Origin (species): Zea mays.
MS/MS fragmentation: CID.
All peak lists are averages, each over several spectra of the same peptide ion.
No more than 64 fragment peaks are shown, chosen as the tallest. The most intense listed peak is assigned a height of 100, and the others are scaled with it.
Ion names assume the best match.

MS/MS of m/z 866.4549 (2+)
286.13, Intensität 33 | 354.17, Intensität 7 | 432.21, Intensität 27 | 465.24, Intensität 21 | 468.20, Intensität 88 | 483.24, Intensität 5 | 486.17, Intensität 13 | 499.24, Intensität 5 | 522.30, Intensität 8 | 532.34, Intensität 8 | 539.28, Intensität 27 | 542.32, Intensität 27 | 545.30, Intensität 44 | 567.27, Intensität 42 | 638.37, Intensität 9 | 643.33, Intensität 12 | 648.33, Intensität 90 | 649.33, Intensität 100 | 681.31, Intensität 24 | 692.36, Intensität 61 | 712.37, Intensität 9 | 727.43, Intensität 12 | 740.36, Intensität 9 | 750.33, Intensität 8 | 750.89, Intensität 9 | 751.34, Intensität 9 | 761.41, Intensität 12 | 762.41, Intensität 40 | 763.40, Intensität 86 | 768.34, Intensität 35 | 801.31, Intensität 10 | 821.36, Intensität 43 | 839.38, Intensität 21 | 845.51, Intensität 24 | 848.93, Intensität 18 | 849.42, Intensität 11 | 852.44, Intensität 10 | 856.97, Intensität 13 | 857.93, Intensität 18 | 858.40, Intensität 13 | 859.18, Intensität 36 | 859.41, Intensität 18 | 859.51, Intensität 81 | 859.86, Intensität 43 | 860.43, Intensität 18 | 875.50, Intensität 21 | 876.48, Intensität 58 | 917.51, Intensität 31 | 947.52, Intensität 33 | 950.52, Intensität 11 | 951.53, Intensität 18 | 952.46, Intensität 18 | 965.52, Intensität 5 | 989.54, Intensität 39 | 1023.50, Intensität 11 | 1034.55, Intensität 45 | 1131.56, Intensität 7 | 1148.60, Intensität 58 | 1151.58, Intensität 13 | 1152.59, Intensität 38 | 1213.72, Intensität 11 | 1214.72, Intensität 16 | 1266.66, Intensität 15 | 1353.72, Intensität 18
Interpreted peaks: y3+ +QER (432.21), y4+ +L (545.30), y5+ +F (692.36), y6+ +A (763.40), y7+ +L (876.48), y8+ +A (947.52), y9+ +S (1034.55), y10+ +N (1148.60), y10-NH3+ (1131.56), b5-NH3+ (468.20), b6-NH3+ (567.27), b7-NH3+ (681.31), b8-NH3+ (768.34), b9-NH3+ (839.38), b10-NH3+ (952.46), b11-NH3+ (1023.50), parent-NH3++ (857.93), internal-GLD (286.13)
Proposed peptide: QAGLDVNSALAFLQER, probability 99%
Formula: C75H122N22O25
Explained intensity: 41%
Order taken from the database: Q1-V6, Q14-R16